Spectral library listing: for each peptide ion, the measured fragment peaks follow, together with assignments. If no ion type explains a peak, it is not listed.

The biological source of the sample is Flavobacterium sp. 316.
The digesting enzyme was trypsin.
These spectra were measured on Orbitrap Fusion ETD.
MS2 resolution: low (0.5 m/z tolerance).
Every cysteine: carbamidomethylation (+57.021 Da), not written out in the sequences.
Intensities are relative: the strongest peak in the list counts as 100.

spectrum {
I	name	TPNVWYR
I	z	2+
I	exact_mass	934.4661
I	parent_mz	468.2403
mz,intensity,label
136.17,18,imm(Y)
158.11,8,y1-NH3
159.13,19,imm(W)
171.12,26,a2
175.12,49,y1
181.20,5,b2-H2O
199.08,22,b2
296.28,11,b3-NH3
313.25,6,b3
321.14,20,y2-NH3
338.20,34,y2
384.23,6,a4
417.75,9,y6++
507.23,12,y3-NH3
508.19,5,y3-NH3 isotope
524.30,73,y3
525.31,22,y3 isotope
623.39,58,y4
624.37,19,y4 isotope
737.43,100,y5
738.43,39,y5 isotope
834.42,19,y6
835.37,8,y6 isotope
}
Match probability: 0.99

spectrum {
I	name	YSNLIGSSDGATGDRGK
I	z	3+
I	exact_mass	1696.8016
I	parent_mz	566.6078
mz,intensity,label
129.23,8,y1-H2O
136.04,100,imm(Y)
147.23,4,y1
223.20,24,a2
251.15,15,b2
347.25,20,b3-H2O
360.30,15,y3
365.23,26,b3
366.09,9,b3 isotope
381.27,19,y8++
478.29,11,b4
482.44,7,y10++
525.96,13,y11++
532.36,22,y5
545.37,9,y12-H2O++
554.40,33,y12++
610.81,19,y13++
633.44,38,y6
634.41,10,y6 isotope
704.38,10,y7
761.52,23,y8
762.40,14,y8 isotope
876.53,18,y9
963.57,10,y10
964.57,5,y10 isotope
1089.56,6,y12-H2O
1107.59,32,y12
1108.44,21,y12 isotope
}
Match probability: 0.99

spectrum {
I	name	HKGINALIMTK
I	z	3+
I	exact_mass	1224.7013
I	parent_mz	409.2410
mz,intensity,label
129.16,70,y1-H2O
147.19,68,y1
230.20,30,y2-H2O
248.20,100,y2
266.29,25,b2
361.22,14,y3-H2O
379.30,60,y3
380.27,13,y3 isotope
436.31,20,b4
492.33,43,y4
493.35,10,y4 isotope
550.37,10,b5
621.48,21,b6
734.43,13,b7
}
Match probability: 0.99

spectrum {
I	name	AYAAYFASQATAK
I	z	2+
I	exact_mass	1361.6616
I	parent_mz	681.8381
mz,intensity,label
129.19,39,y1-H2O
136.05,100,imm(Y)
147.09,14,y1
201.28,7,y2-NH3
207.17,77,a2
218.18,10,y2
235.13,77,b2
306.20,61,b3
349.25,10,a4
377.26,15,b4
390.27,17,y4
501.31,8,y5-NH3
588.35,12,y6-NH3
605.37,18,y6
676.39,25,y7
677.42,12,y7 isotope
823.44,30,y8
824.43,17,y8 isotope
986.50,14,y9
1057.51,10,y10
1058.44,7,y10 isotope
}
Match probability: 0.99

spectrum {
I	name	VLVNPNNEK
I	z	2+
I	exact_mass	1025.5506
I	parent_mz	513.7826
mz,intensity,label
129.13,38,y1-H2O
147.10,44,y1
185.19,100,a2
213.19,39,b2
312.31,6,b3
390.29,5,y3
426.43,4,b4
487.34,7,y4-NH3
504.35,5,y4
583.41,5,y5-H2O
584.22,15,y5-NH3
585.07,5,y5-NH3 isotope
601.36,54,y5
602.35,13,y5 isotope
697.35,29,y6-H2O
715.45,21,y6
716.41,9,y6 isotope
751.41,4,b7
814.51,31,y7
815.38,13,y7 isotope
}
Match probability: 0.99